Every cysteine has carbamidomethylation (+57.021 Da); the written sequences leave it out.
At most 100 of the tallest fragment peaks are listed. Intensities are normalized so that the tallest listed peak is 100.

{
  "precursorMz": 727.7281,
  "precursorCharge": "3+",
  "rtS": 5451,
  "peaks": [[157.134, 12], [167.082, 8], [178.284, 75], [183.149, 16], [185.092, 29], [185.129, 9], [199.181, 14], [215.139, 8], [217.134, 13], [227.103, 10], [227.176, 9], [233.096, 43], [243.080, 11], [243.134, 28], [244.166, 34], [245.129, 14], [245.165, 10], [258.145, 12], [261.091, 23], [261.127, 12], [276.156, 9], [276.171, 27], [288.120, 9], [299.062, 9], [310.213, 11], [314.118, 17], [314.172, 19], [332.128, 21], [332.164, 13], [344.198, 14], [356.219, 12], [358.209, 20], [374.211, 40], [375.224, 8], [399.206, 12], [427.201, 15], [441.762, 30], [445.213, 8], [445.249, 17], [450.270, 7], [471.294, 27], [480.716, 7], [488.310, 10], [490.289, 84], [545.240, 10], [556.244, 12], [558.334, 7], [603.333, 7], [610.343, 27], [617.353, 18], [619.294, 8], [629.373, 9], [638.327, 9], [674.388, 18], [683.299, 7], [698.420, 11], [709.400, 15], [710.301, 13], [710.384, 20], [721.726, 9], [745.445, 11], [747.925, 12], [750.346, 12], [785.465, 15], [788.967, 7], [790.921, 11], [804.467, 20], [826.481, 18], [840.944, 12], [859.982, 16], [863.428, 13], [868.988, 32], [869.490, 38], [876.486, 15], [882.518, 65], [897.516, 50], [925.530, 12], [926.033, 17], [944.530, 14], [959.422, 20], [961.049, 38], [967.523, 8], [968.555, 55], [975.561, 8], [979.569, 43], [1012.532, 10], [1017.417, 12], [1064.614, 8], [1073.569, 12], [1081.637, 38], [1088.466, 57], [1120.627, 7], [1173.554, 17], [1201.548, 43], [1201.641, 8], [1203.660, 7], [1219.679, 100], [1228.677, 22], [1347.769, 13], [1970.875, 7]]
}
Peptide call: EMALELFKPFVMKELVEK - 99%
Molecular formula: C102H165N21O27S2
Calculated monoisotopic mass: 2180.1625 Da
Stretches of unproven order: E1-M2, P9-F10, E17-K18
Ions assigned:
mz,ion
233.096,a_2
243.080,b_2-H2O
258.145,y_2-H2O
261.091,b_2
276.156,y_2
314.118,b_3-H2O
314.172,int. ALE
332.128,b_3
344.198,int. PFV
356.219,int. LEL
375.224,y_3
427.201,b_4-H2O
445.213,b_4
488.310,y_4
556.244,b_5-H2O
603.333,int. PFVMK
610.343,y_10++
617.353,y_5
674.388,y_11++
721.726,precursor-H2O+++
745.445,y_6
747.925,y_12++
804.467,y_13++
859.982,y_14-H2O++
868.988,y_14++
869.490,y_14++ iso1
876.486,y_7
925.530,y_15++
926.033,y_15++ iso1
961.049,y_16++
975.561,y_8
1219.679,y_10
1347.769,y_11

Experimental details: Experimental condition: organism: Bacillus subtilis; material: purified RNA polymerase complex; genotype: RNAP from helD and rpoE (delta) deletion strain; treatment: none (RNAP alone); extract: unfractionated digest (10%). The sample was digested using trypsin. Measurements were performed with Orbitrap Fusion Lumos as the instrument.